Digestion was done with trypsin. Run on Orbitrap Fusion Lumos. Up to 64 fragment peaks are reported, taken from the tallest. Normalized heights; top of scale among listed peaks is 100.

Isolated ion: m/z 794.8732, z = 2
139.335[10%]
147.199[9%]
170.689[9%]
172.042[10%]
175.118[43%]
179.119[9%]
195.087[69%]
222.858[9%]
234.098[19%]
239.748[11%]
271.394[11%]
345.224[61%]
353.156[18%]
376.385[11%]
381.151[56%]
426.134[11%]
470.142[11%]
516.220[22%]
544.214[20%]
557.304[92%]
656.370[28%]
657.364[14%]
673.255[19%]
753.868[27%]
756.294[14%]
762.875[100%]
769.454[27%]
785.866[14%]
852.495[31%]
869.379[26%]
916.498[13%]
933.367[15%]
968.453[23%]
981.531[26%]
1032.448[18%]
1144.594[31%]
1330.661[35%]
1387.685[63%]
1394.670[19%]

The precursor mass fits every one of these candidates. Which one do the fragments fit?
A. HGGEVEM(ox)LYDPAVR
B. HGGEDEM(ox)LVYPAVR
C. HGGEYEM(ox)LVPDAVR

The answer is HGGEYEM(ox)LVPDAVR, option C.

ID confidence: 99%
Interpreted peaks: precursor-CH4SO++ = 762.875 | y5 = 557.304 | b2 = 195.087 | y13-CH4SO = 1387.685 | y3 = 345.224 | b4 = 381.151 | y1 = 175.118 | y12-CH4SO = 1330.661 | y8-CH4SO = 852.495 | y10-CH4SO = 1144.594 | y6 = 656.370 | y7 = 769.454 | y9-CH4SO = 981.531 | b8-CH4SO = 869.379 | a5 = 516.220 | b5 = 544.214 | y12 = 1394.670 | b6 = 673.255 | b3-H2O = 234.098 | b9 = 1032.448 | a4 = 353.156 | b8 = 933.367 | precursor-H2O++ = 785.866 | b7-CH4SO = 756.294 | y8 = 916.498